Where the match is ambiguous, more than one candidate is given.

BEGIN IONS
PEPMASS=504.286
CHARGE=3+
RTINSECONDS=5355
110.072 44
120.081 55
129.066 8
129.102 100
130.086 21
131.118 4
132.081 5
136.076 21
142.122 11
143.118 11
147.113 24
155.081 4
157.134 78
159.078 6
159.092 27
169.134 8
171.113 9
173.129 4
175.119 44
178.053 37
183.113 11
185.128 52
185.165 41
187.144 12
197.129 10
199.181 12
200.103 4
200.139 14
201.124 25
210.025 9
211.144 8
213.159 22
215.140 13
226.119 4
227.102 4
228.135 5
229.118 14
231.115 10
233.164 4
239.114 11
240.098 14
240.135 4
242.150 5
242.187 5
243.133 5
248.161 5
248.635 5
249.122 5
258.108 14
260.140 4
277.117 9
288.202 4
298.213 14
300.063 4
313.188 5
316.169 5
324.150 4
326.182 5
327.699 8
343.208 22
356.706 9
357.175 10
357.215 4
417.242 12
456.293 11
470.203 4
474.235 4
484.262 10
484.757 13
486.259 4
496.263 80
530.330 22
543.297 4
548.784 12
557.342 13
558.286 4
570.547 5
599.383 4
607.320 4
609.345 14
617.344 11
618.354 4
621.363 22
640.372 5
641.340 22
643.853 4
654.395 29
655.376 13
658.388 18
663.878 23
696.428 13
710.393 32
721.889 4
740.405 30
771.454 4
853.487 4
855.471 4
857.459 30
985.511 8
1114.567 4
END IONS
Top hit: QAIMVLNSPTLPAR - 90%
Modified residues: none | Formula: C66H115N19O19S | Intensity explained: 12% | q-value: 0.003 | Protein's organism: Nematostella vectensis | Observed mass: 1509.836 Da | Order not fixed by the main ion series: Q1-A2, M4-V5, N7-S8, P12-A13
Fragment annotation:
175.119,y1
200.103,b2
313.188,b3
326.182,y3-NH3
327.699,y6++
343.208,y3
456.293,y4
543.297,b5
557.342,y5
654.395,y6
855.471,y8
857.459,b8
Probable second peptide in the scan: ALLVEQFTLPHSR (3+, m/z 504.28): b2 185.128, b3 298.213, y4 496.263, y5 609.345, y6 710.393, y9 1114.567

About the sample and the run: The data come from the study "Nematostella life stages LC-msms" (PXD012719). The sample was sourced from Nematostella vectensis. Peptides were produced with trypsin as the protease. Setup: Q Exactive, HCD.